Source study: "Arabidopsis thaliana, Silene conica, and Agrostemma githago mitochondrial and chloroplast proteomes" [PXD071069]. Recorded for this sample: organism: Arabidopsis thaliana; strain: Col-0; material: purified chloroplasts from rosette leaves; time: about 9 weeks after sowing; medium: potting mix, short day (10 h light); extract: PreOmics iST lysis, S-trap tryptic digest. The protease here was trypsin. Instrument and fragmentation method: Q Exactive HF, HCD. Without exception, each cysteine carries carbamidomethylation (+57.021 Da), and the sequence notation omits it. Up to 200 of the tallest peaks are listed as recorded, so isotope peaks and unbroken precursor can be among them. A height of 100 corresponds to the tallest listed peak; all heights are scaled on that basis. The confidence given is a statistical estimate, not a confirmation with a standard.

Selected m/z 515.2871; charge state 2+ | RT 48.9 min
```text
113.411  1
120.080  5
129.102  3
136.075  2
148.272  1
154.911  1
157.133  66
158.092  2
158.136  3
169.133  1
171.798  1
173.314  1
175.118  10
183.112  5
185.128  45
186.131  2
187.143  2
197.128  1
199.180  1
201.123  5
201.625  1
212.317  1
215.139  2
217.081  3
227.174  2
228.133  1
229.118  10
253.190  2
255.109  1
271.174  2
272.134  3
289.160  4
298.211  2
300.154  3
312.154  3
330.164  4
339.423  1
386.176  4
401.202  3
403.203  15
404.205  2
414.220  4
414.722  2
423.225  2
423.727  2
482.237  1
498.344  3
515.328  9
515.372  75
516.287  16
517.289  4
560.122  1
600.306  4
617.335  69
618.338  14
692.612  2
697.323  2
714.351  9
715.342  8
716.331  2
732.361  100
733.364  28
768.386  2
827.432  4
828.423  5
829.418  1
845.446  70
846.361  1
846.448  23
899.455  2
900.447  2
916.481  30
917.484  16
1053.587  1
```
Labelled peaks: a2 = 157.133, y1-17 = 158.092, a2 isotope = 158.136, y1 = 175.118, b2 = 185.128, b2 isotope = 186.131, int TL-28 = 187.143, int TL-18 = 197.128, int ID-28 = 201.123, int TL = 215.139, int DT = 217.081, int LN = 228.133, int ID = 229.118, y2-17 = 272.134, y2 = 289.160, b3 = 298.211, int AID = 300.154, int IDT-18 = 312.154, int IDT = 330.164, y3-17 = 386.176, int AIDT = 401.202, y3 = 403.203, y3 isotope = 404.205, y7-18^2+ = 414.220, y7-18^2+ isotope = 414.722, y7^2+ = 423.225, y7^2+ isotope = 423.727, y5-17 = 600.306, y5 = 617.335, y5 isotope = 618.338, y6-18 = 714.351, y6 = 732.361, y6 isotope = 733.364, y7-18 = 827.432, y7-17 = 828.423, y7 = 845.446, y7 isotope = 846.448, y8-17 = 899.455, y8 = 916.481, y8 isotope = 917.484
Best hit: LAIDTLNNR
Confidence: secure, 99%
Lower-ranked matches: none found
Modifications: none
Formula: C43H76N14O15
Calculated monoisotopic mass: 1028.5615 Da
Mass error: -1.8 ppm
Explained intensity: 78%
Observed mass: 1028.560 Da